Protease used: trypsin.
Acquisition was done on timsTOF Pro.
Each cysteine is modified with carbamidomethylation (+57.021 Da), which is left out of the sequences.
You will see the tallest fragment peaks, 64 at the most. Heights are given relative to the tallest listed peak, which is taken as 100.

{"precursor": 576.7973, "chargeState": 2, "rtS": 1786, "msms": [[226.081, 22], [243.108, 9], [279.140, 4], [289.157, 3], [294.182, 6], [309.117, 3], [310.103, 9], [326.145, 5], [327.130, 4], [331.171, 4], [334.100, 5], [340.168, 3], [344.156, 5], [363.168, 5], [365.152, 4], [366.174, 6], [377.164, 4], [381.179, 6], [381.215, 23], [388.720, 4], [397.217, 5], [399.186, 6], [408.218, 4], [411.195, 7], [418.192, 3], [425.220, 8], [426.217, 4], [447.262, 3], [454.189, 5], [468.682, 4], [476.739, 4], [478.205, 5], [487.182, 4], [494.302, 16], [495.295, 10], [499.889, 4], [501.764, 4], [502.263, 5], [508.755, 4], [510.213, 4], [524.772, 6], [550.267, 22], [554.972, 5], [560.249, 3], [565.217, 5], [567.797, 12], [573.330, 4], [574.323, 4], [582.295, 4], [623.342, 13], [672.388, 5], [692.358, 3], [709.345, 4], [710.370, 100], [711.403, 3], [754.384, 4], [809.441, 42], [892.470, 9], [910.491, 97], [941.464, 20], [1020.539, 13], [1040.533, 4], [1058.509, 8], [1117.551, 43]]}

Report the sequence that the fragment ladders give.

Precursor m/z = 576.7973, charge = 2+, neutral mass = 1151.580 Da.

y series, read from the C-terminus, beginning at water plus a proton (19.018):
y2 294.182: +275.164 = a gap that fits F + K (order open)
y3 381.215: +87.033 = S
y4 494.302: +113.087 = L/I
y5 623.342: +129.040 = E
y6 710.370: +87.028 = S
y7 809.441: +99.071 = V
y8 910.491: +101.050 = T
How far from the last y ion to MH+? 242.10 = a gap that fits N + Q (order open)

Start at 1.007 (a proton) and follow the b series from the N-terminus:
b2 243.108: +242.101 = a gap that fits N + Q (order open)
b3 344.156: +101.048 = T

So far the sequence reads <242.101>TVSELS<275.164>, with masses in place of the unread parts. L stands for leucine or isoleucine, which have the same mass.

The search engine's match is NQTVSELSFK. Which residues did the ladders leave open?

242.101 Da is NQ, whose residues add up to 242.102.
275.164 Da is FK, whose residues add up to 275.163.
Whole peptide: calculated 1151.582 Da, measured 1151.580.

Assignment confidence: secure
Identified fragments: [(294.182, "y2"), (381.215, "y3"), (494.302, "y4"), (623.342, "y5"), (710.370, "y6"), (809.441, "y7"), (910.491, "y8"), (243.108, "b2"), (344.156, "b3"), (692.358, "y6-18"), (892.470, "y8-18"), (1020.539, "y9-18"), (226.081, "b2-17"), (326.145, "b3-18"), (327.130, "b3-17"), (425.220, "b4-18"), (754.384, "b7-18"), (567.797, "p-18^2+")]